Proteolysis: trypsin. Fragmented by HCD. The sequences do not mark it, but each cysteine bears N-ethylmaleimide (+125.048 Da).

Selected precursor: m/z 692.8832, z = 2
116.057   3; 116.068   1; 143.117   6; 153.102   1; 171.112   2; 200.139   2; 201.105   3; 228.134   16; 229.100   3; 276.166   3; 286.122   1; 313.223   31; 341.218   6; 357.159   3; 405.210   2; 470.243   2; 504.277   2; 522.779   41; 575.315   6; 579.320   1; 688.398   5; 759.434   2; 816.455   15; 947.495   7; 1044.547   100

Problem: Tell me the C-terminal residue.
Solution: Arginine, R.

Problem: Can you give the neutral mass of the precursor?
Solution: First m/z − 1.00728, then × 2: 1383.752 Da.

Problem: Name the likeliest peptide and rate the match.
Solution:
  LGGIPMGAIAVETR: confident, 99%

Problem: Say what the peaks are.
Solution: y10 1044.55 | y10++ 522.78 | a4 313.22 | b3 228.13 | y8 816.46 | y9 947.50 | b4 341.22 | y5 575.32 | a2 143.12 | y6 688.40 | PM-CO internal 201.11 | y2 276.17 | PM internal 229.10 | PMGA internal 357.16 | y7 759.43 | b2 171.11 | a3 200.14 | PMGAI internal 470.24 | y4 504.28 | y3 405.21 | PMG internal 286.12 | b2-H2O 153.10 | y11++ 579.32